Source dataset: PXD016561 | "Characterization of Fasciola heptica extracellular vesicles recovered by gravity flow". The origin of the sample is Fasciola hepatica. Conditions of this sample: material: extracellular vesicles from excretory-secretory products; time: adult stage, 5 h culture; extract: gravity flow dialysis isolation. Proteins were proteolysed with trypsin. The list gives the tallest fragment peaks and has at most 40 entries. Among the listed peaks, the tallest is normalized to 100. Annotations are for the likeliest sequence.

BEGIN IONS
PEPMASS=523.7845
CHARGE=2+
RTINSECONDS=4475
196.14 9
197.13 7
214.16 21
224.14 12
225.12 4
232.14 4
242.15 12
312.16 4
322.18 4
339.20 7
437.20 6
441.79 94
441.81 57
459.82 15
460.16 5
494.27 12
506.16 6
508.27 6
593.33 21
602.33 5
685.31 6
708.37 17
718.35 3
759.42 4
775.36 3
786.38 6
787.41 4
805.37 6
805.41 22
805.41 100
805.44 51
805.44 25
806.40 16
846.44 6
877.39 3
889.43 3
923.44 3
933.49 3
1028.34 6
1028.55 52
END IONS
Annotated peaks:
494.27,y4
593.33,y5
708.37,y6
805.41,y7
242.15,b2
339.20,b3
787.41,y7-H2O
224.14,b2-H2O
225.12,b2-NH3
322.18,b3-NH3
437.20,b4-NH3
214.16,a2
Best candidate: QLPDVATFR - very high, 99%
Chemical formula: C47H75N13O14
Monoisotopic mass: 1045.5556 Da
Bond coverage: 4 of 8
Protein's organism: Fasciola hepatica
Precursor neutral mass: 1045.554 Da